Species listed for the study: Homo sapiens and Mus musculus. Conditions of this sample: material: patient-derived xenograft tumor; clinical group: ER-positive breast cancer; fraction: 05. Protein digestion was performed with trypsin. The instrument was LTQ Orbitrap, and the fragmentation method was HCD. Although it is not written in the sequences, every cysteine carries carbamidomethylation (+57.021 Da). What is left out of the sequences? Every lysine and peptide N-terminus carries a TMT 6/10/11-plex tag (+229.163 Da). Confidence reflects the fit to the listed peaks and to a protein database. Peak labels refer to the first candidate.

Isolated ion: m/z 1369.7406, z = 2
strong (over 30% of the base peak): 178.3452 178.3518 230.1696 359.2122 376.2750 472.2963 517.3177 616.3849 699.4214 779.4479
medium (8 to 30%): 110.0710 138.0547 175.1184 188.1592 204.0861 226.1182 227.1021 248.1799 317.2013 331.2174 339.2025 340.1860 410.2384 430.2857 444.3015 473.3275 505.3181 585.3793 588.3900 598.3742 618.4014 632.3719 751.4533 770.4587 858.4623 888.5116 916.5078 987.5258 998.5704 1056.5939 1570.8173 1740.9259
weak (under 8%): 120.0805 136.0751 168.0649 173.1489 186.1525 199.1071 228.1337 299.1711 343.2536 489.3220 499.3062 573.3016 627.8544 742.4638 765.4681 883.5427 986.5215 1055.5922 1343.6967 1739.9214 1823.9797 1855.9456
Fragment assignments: none
Top candidate: unassigned
Observed mass: 2737.467 Da